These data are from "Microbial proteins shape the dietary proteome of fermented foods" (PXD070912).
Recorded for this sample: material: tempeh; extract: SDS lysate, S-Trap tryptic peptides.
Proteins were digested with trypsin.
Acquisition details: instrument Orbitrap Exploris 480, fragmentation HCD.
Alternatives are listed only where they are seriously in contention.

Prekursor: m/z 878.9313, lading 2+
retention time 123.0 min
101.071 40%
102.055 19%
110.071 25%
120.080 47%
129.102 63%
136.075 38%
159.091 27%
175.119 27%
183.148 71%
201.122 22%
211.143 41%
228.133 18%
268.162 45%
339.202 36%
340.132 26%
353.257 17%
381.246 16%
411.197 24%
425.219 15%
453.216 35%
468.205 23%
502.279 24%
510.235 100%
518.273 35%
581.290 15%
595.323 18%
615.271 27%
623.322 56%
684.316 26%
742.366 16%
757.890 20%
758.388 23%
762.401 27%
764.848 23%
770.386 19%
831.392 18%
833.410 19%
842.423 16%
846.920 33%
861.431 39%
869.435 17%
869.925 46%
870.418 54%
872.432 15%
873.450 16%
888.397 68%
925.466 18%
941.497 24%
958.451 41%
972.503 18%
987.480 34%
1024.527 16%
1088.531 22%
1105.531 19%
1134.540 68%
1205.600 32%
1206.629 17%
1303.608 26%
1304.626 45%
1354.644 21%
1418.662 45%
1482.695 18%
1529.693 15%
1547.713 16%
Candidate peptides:
  QVQ(-nh3)ELAFPGSAQDVER	0.35
Neutral mass: 1755.848 Da
Assignments:
101.07 a1
102.06 immonium E
120.08 immonium F
175.12 y1
228.13 b2
468.21 b4
581.29 b5
869.93 precursor-18^2
870.42 precursor-17^2
958.45 y9
1105.53 y10
1354.64 b13
1418.66 y13
1529.69 y14